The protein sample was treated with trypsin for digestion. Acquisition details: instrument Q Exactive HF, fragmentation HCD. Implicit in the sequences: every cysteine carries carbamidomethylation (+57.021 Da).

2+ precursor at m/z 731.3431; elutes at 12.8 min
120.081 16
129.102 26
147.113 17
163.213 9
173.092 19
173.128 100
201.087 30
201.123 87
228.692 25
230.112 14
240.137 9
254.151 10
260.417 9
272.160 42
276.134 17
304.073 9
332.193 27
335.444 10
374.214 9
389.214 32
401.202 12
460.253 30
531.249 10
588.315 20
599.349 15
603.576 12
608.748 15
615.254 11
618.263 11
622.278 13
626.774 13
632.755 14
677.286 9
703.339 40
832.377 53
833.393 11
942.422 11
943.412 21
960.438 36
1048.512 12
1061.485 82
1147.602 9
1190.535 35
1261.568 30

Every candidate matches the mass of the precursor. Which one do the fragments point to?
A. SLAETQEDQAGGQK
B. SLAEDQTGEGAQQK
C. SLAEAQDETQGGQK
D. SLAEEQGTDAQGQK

A = SLAETQEDQAGGQK. Matched b and y ions: 15 for A, 8 for B, 10 for C and 10 for D.

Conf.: 99%
Fragment assignments: 129.102 y(1)-H2O, 147.113 y(1), 173.092 AE-CO internal, 173.128 a(2), 201.087 AE internal, 201.123 b(2), 230.112 TQ internal, 254.151 b(3)-H2O, 272.160 b(3), 332.193 y(3), 389.214 y(4), 401.202 b(4), 460.253 y(5), 531.249 y(10)^2+, 588.315 y(6), 622.278 y(12)-H2O^2+, 703.339 y(7), 832.377 y(8), 942.422 y(9)-H2O, 943.412 y(9)-NH3, 960.438 y(9), 1061.485 y(10), 1190.535 y(11), 1261.568 y(12)